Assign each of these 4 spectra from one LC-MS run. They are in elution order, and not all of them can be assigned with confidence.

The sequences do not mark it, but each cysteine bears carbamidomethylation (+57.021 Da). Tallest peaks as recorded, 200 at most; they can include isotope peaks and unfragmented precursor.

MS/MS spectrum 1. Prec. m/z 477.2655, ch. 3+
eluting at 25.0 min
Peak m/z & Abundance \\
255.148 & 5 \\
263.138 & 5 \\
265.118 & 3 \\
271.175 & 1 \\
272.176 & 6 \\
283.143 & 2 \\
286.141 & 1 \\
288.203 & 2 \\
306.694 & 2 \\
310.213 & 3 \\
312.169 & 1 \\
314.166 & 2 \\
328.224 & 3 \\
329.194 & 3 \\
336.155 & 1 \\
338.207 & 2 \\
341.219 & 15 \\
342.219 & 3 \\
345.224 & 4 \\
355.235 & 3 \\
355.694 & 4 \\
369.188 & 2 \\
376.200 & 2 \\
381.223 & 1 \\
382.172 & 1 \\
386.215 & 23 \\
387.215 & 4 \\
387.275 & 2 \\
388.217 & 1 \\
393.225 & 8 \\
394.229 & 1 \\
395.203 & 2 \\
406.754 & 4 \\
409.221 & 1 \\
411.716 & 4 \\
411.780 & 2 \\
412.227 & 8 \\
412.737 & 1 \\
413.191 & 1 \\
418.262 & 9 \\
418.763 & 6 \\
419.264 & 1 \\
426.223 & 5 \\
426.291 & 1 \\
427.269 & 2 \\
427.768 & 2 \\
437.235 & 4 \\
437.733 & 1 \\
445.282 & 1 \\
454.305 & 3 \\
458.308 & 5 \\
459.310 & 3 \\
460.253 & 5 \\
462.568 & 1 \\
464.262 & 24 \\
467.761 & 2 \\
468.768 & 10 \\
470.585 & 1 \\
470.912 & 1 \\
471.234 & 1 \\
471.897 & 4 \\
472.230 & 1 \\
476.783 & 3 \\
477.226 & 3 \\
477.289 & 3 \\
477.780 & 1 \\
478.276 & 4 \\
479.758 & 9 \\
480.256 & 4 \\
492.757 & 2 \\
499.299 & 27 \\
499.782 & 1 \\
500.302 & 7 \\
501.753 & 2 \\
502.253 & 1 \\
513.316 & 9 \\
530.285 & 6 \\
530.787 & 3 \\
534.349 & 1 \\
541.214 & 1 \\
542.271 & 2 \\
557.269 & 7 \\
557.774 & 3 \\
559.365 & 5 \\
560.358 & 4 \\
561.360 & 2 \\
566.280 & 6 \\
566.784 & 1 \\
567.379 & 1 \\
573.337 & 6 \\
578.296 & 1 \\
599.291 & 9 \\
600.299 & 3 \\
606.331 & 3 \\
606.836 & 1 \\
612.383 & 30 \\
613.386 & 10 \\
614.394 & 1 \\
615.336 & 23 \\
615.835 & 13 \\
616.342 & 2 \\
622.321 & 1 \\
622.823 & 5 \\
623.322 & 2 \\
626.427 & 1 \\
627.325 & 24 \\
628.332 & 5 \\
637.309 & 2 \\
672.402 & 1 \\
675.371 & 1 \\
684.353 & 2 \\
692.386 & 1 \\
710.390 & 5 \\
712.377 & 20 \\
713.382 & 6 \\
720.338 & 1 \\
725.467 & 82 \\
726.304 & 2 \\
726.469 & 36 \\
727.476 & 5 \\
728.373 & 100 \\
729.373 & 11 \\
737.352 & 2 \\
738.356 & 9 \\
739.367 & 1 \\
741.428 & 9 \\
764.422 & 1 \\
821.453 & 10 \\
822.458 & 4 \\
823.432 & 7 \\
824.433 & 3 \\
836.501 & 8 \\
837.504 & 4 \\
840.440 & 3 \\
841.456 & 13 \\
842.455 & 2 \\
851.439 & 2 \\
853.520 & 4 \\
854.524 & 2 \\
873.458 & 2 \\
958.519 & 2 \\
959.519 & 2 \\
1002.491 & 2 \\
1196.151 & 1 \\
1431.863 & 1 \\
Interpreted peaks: 288.20 [y2+], 387.28 [y3+], 534.35 [y4+], 764.42 [y6+], 821.45 [y7+], 958.52 [y8+], 479.76 [y8++], 530.29 [y9++], 615.34 [y11++], 271.18 [y2-NH3+], 606.33 [y11-H2O++], 480.26 [y8++ isotope], 530.79 [y9++ isotope], 606.84 [y11-H2O++ isotope], 615.84 [y11++ isotope], 616.34 [y11++ 2nd isotope], 822.46 [y7+ isotope], 959.52 [y8+ isotope]
Candidates:
- SLGLTHGETFVLR (good, 85%)
- something unlisted (speculative, 15%)
Modifications: none | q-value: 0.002 | Cleavage: one end was not made by the enzyme | Residues whose order the peaks leave open: S1-L2, G3-L4, E8-T9, L12-R13

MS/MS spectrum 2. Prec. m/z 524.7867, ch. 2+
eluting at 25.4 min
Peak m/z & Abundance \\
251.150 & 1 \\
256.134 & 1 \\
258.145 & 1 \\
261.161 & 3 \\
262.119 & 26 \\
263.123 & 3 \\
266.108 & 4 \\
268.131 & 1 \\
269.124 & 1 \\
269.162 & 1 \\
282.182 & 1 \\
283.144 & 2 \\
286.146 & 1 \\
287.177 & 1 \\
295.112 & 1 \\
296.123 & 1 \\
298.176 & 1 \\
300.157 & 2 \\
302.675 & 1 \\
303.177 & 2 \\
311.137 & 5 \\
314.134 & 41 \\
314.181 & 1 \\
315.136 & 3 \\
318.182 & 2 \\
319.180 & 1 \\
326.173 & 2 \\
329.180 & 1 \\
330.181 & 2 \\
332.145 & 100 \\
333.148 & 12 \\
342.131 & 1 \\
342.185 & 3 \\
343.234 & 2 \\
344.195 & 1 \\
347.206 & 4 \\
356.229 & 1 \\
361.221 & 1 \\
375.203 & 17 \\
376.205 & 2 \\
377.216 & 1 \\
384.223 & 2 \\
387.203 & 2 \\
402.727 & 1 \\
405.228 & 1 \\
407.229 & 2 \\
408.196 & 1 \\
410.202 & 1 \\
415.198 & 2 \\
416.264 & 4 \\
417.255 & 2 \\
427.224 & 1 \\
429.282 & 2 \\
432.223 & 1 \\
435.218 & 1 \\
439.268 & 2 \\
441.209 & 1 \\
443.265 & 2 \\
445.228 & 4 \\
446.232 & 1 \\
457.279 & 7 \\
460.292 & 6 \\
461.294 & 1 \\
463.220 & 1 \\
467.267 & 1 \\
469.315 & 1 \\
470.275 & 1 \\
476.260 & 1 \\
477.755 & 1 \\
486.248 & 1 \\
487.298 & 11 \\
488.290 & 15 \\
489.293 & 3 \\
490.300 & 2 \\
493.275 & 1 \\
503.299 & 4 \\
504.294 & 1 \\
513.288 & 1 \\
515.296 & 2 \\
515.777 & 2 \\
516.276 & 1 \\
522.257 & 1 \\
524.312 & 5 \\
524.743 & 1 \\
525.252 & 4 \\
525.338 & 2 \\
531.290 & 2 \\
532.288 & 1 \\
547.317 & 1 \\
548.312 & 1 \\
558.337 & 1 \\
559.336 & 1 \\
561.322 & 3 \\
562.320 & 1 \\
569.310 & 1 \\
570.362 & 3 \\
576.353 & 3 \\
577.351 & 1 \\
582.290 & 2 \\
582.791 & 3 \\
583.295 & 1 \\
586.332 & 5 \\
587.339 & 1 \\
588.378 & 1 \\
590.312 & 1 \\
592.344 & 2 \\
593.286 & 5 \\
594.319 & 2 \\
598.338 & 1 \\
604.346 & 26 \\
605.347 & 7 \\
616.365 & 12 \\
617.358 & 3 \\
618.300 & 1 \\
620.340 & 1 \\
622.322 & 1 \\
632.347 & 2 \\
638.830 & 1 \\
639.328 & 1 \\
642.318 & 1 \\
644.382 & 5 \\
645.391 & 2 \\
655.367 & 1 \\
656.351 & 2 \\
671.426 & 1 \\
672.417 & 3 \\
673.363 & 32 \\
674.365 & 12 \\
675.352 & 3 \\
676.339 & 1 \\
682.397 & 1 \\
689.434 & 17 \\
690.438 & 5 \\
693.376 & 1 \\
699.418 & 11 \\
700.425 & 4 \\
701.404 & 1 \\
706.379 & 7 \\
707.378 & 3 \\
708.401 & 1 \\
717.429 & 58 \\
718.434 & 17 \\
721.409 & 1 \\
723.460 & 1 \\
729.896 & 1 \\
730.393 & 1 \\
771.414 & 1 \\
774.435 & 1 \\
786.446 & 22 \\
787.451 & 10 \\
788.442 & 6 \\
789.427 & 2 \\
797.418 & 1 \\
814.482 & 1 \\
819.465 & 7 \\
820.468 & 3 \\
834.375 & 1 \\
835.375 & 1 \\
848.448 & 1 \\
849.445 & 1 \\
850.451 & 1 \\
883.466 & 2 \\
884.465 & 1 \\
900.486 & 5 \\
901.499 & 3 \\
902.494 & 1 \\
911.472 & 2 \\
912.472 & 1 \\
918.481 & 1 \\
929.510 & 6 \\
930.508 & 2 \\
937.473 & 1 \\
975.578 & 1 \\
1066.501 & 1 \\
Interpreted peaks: 332.15 [y3+], 445.23 [y4+], 344.20 [b4+], 457.28 [b5+], 604.35 [b6+], 302.68 [b6++], 717.43 [b7+], 814.48 [b8+], 929.51 [b9+], 314.13 [y3-H2O+], 427.22 [y4-H2O+], 269.16 [b3-H2O+], 439.27 [b5-H2O+], 586.33 [b6-H2O+], 699.42 [b7-H2O+], 429.28 [a5+], 576.35 [a6+], 689.43 [a7+], 515.78 [parent-H2O++], 261.16 [int(LF)], 318.18 [int(GLF)], 326.17 [int(IPD)], 356.23 [int(KGGL)], 375.20 [int(GGLF)], 315.14 [y3-H2O+ isotope], 333.15 [y3+ isotope], 376.21 [int(GGLF) isotope], 446.23 [y4+ isotope], 516.28 [parent-H2O++ isotope], 587.34 [b6-H2O+ isotope], 605.35 [b6+ isotope], 690.44 [a7+ isotope], 700.43 [b7-H2O+ isotope], 718.43 [b7+ isotope], 930.51 [b9+ isotope]
Candidates:
- TKGGLFIPDT (firm, 99%)
Modifications: none | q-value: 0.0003 | Cleavage: one end was not made by the enzyme | Residues whose order the peaks leave open: T1-G4

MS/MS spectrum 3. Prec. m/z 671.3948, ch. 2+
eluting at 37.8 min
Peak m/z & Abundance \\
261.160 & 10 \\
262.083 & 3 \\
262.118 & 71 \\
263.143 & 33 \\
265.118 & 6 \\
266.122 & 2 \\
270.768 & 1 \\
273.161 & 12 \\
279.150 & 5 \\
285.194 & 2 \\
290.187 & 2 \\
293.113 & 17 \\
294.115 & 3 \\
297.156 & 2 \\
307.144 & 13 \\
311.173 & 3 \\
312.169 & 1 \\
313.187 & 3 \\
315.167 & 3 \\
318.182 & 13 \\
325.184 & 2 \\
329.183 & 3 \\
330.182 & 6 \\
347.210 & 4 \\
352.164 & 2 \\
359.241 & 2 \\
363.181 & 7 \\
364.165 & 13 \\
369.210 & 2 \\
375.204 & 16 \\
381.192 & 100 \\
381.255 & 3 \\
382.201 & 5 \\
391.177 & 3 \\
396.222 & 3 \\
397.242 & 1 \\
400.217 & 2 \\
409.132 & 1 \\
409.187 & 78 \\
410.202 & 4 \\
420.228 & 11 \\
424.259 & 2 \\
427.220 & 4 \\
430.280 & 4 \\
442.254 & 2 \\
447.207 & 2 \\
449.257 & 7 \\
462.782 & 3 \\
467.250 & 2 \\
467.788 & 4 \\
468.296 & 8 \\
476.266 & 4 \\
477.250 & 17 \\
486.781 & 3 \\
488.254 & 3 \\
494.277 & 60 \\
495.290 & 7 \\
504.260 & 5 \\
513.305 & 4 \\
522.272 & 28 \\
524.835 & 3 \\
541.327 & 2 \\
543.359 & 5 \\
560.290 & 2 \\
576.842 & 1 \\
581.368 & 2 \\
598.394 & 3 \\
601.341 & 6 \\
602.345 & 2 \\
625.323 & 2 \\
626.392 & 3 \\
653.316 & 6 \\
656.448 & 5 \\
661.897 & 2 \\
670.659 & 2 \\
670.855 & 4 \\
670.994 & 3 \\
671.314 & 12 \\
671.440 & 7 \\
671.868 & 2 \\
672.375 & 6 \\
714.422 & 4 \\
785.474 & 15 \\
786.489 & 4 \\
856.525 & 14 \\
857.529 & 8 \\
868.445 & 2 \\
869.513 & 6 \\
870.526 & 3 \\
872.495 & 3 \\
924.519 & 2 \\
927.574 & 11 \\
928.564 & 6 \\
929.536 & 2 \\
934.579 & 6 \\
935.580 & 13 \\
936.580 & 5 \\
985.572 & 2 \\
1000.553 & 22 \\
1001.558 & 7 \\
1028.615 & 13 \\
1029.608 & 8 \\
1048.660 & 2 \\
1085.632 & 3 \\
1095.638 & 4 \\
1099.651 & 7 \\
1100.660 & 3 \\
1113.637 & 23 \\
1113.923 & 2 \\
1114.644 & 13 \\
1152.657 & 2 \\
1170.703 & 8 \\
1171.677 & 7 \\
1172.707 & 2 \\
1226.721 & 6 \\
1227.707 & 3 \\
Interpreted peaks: 329.18 [b4+], 513.31 [b6+], 626.39 [b7+], 869.51 [b9+], 1000.55 [b10+], 1113.64 [b11+], 1226.72 [b12+], 442.25 [y8-NH3++], 311.17 [b4-H2O+], 424.26 [b5-H2O+], 495.29 [b6-H2O+], 598.39 [a7+], 1001.56 [b10+ isotope], 1114.64 [b11+ isotope]
Candidates:
- AGISIALKDMIIP (fair, 80%)
- something unlisted (speculative, 20%)

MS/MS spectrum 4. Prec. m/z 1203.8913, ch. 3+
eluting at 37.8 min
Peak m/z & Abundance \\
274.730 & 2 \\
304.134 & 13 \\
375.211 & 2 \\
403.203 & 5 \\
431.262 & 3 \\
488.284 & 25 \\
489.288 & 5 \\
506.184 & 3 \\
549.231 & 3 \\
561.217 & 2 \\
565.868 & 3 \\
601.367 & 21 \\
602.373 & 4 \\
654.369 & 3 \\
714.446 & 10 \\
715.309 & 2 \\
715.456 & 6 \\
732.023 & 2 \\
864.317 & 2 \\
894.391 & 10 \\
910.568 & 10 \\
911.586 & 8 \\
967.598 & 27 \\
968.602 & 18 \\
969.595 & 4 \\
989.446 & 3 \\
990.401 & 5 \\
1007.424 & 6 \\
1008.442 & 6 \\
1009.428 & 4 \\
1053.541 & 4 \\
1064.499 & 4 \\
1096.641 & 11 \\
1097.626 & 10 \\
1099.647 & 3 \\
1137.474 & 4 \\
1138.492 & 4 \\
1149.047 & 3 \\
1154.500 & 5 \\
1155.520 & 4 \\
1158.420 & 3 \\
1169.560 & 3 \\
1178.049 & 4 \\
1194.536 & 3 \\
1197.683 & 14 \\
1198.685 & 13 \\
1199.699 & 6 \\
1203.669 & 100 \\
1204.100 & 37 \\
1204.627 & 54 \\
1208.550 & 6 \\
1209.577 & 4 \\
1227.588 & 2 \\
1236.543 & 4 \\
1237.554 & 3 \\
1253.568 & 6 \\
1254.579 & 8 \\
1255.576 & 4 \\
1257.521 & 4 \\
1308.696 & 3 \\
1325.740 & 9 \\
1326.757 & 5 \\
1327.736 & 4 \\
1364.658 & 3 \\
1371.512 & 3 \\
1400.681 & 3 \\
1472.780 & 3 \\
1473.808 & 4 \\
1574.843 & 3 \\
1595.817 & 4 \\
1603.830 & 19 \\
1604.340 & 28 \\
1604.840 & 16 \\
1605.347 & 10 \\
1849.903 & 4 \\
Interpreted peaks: 431.26 [y4+], 488.28 [y5+], 601.37 [y6+], 714.45 [y7+], 910.57 [y9+], 967.60 [y10+], 1096.64 [y11+], 1197.68 [y12+], 1473.81 [y14+], 1574.84 [y15+], 1849.90 [y17+], 1178.05 [y22++], 1227.59 [y23++], 549.23 [b5+], 1007.42 [b9+], 1154.50 [b10+], 1253.57 [b11+], 990.40 [b9-NH3+], 1137.47 [b10-NH3+], 1236.54 [b11-NH3+], 489.29 [y5+ isotope], 602.37 [y6+ isotope], 715.46 [y7+ isotope], 968.60 [y10+ isotope], 1198.69 [y12+ isotope], 1237.55 [b11-NH3+ isotope], 1254.58 [b11+ isotope], 1255.58 [b11+ 2nd isotope]
Candidates:
- ASNFEGCQLFVGGDFECDTFQ[Deamidated]TEGPVIIGGNLK as its M+2 isotope (tentative, 55%)
- ASNFEGCQLFVGGDFECDTFQTEGPVIIGGNLK as its M+3 isotope (speculative, 35%)

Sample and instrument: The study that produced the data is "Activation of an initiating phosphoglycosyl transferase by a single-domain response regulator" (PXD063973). Sample origin: Myxococcus xanthus DK 1622. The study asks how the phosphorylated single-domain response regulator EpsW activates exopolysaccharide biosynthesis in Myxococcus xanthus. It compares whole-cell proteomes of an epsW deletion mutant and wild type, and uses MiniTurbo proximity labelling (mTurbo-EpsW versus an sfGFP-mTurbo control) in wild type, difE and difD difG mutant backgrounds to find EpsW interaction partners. The sample: strain: DK1622 background; material: cells. Proteolysis: trypsin. Tandem mass spectra were obtained on Orbitrap Exploris 480 by means of HCD fragmentation.